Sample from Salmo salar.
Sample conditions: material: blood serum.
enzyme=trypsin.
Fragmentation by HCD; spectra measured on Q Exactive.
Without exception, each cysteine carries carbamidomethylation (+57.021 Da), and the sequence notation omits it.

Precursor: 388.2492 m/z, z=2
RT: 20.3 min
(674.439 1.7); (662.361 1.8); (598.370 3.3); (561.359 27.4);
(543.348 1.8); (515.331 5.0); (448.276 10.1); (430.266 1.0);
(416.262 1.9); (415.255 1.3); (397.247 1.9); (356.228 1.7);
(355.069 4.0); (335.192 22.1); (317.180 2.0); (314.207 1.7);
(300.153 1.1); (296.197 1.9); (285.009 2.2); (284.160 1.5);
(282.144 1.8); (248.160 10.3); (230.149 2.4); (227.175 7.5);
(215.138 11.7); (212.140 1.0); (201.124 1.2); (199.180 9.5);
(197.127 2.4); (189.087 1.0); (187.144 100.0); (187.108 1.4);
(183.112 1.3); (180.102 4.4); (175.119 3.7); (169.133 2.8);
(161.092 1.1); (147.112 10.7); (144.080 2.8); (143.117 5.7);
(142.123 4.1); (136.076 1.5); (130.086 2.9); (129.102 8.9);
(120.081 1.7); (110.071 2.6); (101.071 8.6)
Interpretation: TIILSTK (prob. 0.50); else TILLSTK (prob. 0.50)
The sequence fits with Ile and with Leu.
Annotated peaks (best match):
y1-H2O	129.102
y1-NH3	130.086
y1	147.112
ST-CO internal	161.092
LS-H2O internal	183.112
a2	187.144
ST internal	189.087
b2-H2O	197.127
II-CO internal	199.180
LS internal	201.124
b2	215.138
II internal	227.175
y2-H2O	230.149
y2	248.160
ILS-H2O internal	296.197
ILS internal	314.207
y3-H2O	317.180
y3	335.192
ILST internal	415.255
y4-H2O	430.266
y4	448.276
y5-H2O	543.348
y5	561.359
y6	674.439